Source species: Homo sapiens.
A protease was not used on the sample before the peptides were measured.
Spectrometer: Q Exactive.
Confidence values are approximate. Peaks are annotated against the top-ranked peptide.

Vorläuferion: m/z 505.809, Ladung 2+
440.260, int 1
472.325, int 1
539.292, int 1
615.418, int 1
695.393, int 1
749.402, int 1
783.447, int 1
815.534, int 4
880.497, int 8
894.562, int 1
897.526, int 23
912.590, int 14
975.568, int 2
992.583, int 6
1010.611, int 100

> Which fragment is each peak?
- y4, 472.325
- y8, 897.526
- b5, 539.292
- b6 +R, 695.393
- b8(2+) +LA, 440.260
- y7-NH3, 783.447
- y8-NH3, 880.497
- parent, 1010.611

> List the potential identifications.
LPGRDRLAI
Probability: 99%

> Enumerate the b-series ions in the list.
b5, b6 and b8.

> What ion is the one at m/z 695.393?
You are looking at b6 at m/z 695.393, which corresponds to the first 6 residues (LPGRDR), charge 1+.